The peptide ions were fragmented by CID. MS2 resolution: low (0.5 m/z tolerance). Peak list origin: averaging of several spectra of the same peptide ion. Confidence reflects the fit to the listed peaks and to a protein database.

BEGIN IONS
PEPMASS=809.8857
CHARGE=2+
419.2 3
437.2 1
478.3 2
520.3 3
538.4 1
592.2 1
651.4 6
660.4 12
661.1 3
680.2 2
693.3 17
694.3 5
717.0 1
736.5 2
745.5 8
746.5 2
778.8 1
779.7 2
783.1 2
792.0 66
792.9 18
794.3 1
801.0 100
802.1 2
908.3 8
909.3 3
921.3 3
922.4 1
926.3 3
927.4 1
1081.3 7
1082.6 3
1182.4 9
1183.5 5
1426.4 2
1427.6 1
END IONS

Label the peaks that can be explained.
y(5) (592.2) | y(6) (693.3) | y(8) (921.3) | y(9) (1081.3) | y(10) (1182.4) | y(11) 2+ (660.4) | y(13) 2+ (745.5) | b(8) (926.3) | y(11)-H2O 2+ (651.4) | b(4)-H2O (419.2) | b(5)-H2O (520.3) | b(6)-H2O (680.2) | b(8)-H2O (908.3) | b(13)-H2O (1426.4) | parent-H2O 2+ (801.0) | y(6) isotope (694.3) | b(8)-H2O isotope (909.3) | y(8) isotope (922.4) | b(8) isotope (927.4) | y(10) isotope (1183.5)

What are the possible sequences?
EGIHTC[Carbamidomethyl]LDTNGFVR, probability 99%

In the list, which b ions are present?
b8.

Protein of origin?
Pyruvate formate-lyase 1-activating enzyme (pflA, P0A9N4), residues 98 to 111.

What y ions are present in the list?
y5, y6, y8, y9, y10, y11 and y13.